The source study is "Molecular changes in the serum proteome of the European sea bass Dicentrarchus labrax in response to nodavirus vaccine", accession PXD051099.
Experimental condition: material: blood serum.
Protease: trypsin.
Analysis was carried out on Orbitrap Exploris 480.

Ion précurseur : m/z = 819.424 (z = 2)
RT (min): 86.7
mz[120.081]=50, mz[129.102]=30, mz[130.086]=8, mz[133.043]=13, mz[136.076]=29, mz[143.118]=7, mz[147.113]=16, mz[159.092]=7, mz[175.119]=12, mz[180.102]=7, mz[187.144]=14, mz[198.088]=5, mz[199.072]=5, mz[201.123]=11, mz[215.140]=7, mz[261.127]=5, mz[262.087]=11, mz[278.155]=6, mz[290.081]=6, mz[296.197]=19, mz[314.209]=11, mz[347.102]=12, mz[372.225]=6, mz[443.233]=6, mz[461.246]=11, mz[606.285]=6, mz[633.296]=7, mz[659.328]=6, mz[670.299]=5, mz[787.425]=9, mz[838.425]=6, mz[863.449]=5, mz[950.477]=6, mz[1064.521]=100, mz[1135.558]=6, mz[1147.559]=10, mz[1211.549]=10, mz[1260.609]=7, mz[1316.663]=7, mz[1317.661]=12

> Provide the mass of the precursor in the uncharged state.
Taking the proton mass 1.00728 off the m/z and then multiplying by 2 gives 1636.833 Da.

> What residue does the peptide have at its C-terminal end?
Arginine [R].

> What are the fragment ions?
mz,ion
175.119,y1 +R
461.246,y5
838.425,y8 +MFV
1064.521,y10 +PE
1211.549,y11 +M[Oxidation]
606.285,y11 2+
201.123,b2 +IS
314.209,b3 +L
443.233,y5-H2O
1147.559,y11-CH4SO
296.197,b3-H2O
787.425,parent-CH4SO 2+
261.127,internal LM[Oxidation]
120.081,immonium F

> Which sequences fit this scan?
1) ISLLM[Oxidation]PEMFVAGSAR (almost certain, 99%)

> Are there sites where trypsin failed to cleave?
Count: 0.

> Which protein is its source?
Alpha-2-macroglobulin (LOC127362918, A0A8P4G962), residues 980 to 994.

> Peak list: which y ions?
y1, y5, y8, y10 and y11.